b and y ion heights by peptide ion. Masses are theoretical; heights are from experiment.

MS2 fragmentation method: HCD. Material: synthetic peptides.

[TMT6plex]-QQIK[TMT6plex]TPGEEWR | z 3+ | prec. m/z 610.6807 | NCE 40
(175.12,540) y1
(358.23,370) b1
(361.20,1000) y2
(387.18,10) y6²⁺
(478.82,290) b4²⁺
(486.29,420) b2
(490.24,180) y3
(529.34,290) b5²⁺
(599.37,190) b3
(606.38,130) b7²⁺
(616.34,30) y8²⁺
(619.28,20) y4
(670.90,380) b8²⁺
(672.88,80) y9²⁺
(676.30,60) y5
(735.42,320) b9²⁺
(736.91,140) y10²⁺
(773.36,470) y6
(874.41,140) y7
(956.63,30) b4
(1231.66,60) y8
(1344.75,30) y9
(1472.81,30) y10

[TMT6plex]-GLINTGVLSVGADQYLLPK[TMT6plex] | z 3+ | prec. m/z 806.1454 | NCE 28
(376.28,90) y1
(473.33,1000) y2
(513.36,40) b3
(586.41,200) y3
(699.50,180) y4
(785.47,60) b6
(862.56,60) y5
(884.54,170) b7
(990.62,20) y6
(997.62,150) b8
(1084.66,70) b9
(1183.72,100) b10
(1233.70,60) y9
(1240.75,30) b11
(1311.78,30) b12
(1426.81,30) b13

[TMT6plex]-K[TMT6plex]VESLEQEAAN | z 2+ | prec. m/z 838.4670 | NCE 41
(133.06,230) y1
(204.10,90) y2
(275.14,20) y3
(508.33,370) b5²⁺
(572.85,1000) b6²⁺
(587.43,200) b1
(636.88,920) b7²⁺
(686.50,70) b2
(701.40,530) b8²⁺
(736.92,110) b9²⁺
(815.54,130) b3
(902.57,120) b4
(1015.66,80) b5
(1144.70,150) b6
(1272.76,30) b7
(1401.80,20) b8

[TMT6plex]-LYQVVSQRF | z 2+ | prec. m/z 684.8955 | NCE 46
(166.09,50) y1
(322.19,80) y2
(343.25,540) b1
(432.24,20) y7²⁺
(450.25,60) y3
(506.32,530) b2
(537.28,70) y4
(634.38,1000) b3
(636.35,60) y5
(733.44,320) b4
(735.41,50) y6
(832.51,80) b5
(863.47,40) y7
(919.55,20) b6
(1026.54,70) y8

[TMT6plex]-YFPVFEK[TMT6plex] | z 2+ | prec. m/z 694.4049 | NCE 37
(376.28,1000) y1
(393.23,940) b1
(424.76,60) y5²⁺
(505.32,200) y2
(540.30,640) b2
(637.35,40) b3
(652.39,400) y3
(736.42,140) b4
(751.46,90) y4
(848.51,880) y5
(883.49,70) b5
(995.58,360) y6
(1012.53,110) b6

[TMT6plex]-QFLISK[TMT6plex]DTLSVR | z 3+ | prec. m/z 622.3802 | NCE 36
(120.08,57) Imm-F
(175.12,1000) y1
(274.19,86) y2
(358.23,628) b1
(361.22,86) y3
(474.30,86) y4
(505.30,428) b2
(524.32,29) y7²⁺
(567.84,200) y8²⁺
(575.35,971) y5
(588.38,143) b6²⁺
(618.38,514) b3
(624.38,200) y9²⁺
(645.89,1000) b7²⁺
(680.92,171) y10²⁺
(690.38,114) y6
(696.42,371) b8²⁺
(731.47,257) b4
(752.96,257) b9²⁺
(754.46,486) y11²⁺
(796.48,400) b10²⁺
(818.50,314) b5
(846.01,343) b11²⁺
(1047.64,29) y7
(1134.67,257) y8
(1247.75,57) y9
(1507.90,29) y11

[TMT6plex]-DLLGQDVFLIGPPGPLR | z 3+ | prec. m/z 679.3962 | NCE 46
(175.12,140) y1
(270.17,40) y5²⁺
(318.70,30) y6²⁺
(345.20,250) b1
(385.26,40) y3
(442.28,60) y4
(458.28,380) b2
(539.33,200) y5
(571.37,530) b3
(628.39,190) b4
(636.38,240) y6
(693.40,380) y7
(756.45,130) b5
(806.49,190) y8
(871.47,1000) b6
(919.57,70) y9
(970.54,200) b7
(1066.64,50) y10
(1117.61,50) b8